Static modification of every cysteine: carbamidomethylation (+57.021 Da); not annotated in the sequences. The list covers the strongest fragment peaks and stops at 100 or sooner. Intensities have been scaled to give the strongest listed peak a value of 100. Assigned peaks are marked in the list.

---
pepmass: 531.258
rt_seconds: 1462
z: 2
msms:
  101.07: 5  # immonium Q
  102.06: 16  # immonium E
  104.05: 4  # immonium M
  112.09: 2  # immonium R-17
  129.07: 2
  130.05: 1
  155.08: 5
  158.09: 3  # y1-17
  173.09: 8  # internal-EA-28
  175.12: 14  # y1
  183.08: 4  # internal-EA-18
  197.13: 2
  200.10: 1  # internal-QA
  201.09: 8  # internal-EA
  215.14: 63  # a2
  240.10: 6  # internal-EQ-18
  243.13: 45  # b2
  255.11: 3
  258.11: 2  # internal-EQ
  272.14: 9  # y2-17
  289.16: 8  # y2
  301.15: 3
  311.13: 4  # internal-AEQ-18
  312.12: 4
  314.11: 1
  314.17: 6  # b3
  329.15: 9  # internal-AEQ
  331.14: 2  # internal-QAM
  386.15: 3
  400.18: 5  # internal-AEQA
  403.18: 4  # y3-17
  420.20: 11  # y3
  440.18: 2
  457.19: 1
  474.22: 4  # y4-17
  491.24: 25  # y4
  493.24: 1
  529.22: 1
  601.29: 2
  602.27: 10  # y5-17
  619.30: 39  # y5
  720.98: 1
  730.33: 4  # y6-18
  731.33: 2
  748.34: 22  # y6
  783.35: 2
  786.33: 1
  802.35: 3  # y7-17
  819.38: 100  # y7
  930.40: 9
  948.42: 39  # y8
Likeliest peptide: IEAEQAMNR
Estimated confidence: confident, 99%
Modified residues: none
Formula: C42H72N14O16S
Bond coverage: 8 of 8
From protein: DUF4398 domain-containing protein (HMPREF9195_01441, A0AA87NM54)
Position in protein: 77-85
Measured neutral mass: 1060.501 Da
Order not fixed by the main ion series: none

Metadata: Conditions of this sample: material: cell pellet. For digestion, trypsin was used. Measured on Q Exactive.